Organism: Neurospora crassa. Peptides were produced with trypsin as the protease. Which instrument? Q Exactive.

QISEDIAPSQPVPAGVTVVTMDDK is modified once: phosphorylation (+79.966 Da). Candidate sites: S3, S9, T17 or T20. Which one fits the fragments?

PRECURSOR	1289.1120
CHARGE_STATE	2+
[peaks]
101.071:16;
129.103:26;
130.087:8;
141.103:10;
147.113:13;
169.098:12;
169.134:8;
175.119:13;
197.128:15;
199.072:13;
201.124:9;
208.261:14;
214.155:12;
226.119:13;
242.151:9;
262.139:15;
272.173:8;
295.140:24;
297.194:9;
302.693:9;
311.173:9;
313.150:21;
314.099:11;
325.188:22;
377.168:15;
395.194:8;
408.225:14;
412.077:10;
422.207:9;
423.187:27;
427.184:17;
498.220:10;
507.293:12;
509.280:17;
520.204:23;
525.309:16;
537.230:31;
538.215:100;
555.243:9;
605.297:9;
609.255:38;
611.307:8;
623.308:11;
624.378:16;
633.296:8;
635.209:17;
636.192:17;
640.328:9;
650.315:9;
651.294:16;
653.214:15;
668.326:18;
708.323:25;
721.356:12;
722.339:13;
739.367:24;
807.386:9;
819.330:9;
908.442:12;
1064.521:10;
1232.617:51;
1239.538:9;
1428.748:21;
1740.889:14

The residue carrying it is S3: QIS(ph)EDIAPSQPVPAGVTVVTMDDK. Judged by b(5)+ at 653.214 and y(17)+ at 1740.889, the fit is to S3 and not to S9. Compatible with b(5)+ at 653.214, y(12)+ at 1232.617 and y(14)+ at 1428.748: S3. Not compatible: T17. y(5)+ at 609.255, y(6)+ at 708.323 and y(12)+ at 1232.617 can be explained by S3 but not by T20.

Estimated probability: 0.99
Matched peaks:
mz,ion
147.11,y(1)+
262.14,y(2)+
377.17,y(3)+
609.26,y(5)+
708.32,y(6)+
807.39,y(7)+
908.44,y(8)+
1064.52,y(10)+
1232.62,y(12)+
1428.75,y(14)+
1740.89,y(17)+
242.15,b(2)+
653.21,b(5)+
129.10,y(1)-H2O+
130.09,y(1)-NH3+
311.17,b(3)-H3PO4+
555.24,b(5)-H3PO4+
635.21,b(5)-H2O+
636.19,b(5)-NH3+
668.33,b(6)-H3PO4+
739.37,b(7)-H3PO4+
819.33,b(7)-H2O+
101.07,a(1)+
214.16,a(2)+
226.12,internal PAG
295.14,internal PSQ-H2O
313.15,internal PSQ
325.19,internal QPV
412.08,internal S(ph)ED